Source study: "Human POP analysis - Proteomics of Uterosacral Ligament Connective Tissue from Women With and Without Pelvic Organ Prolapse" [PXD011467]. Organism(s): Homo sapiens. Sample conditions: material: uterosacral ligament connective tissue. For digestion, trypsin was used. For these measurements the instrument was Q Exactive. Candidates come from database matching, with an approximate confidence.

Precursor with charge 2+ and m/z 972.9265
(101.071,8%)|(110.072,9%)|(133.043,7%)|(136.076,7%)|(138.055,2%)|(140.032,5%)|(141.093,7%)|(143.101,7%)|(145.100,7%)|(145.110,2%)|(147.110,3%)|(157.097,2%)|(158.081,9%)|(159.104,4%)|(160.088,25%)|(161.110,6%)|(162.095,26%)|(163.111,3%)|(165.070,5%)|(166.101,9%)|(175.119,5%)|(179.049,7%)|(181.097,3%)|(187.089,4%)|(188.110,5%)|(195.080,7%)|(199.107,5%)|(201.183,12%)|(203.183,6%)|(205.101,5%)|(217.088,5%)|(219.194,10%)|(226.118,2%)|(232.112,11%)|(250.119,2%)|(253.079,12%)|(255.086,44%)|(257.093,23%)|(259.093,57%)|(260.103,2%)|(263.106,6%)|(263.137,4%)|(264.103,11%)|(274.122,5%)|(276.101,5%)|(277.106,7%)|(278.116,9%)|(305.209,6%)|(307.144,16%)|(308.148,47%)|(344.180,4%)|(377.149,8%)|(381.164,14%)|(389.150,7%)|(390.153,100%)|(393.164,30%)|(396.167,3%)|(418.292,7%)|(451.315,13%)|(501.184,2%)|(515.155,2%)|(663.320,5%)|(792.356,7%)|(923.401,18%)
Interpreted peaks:
179.049: y1
278.116: y2
663.320: b3
792.356: b4
923.401: b5
260.103: y2-H2O
133.043: immonium C(cam)
305.209: tag ion
Leading candidate: (itraq8)-ENDEMPTC(cam)LLC(cam)VC(cam) - tentative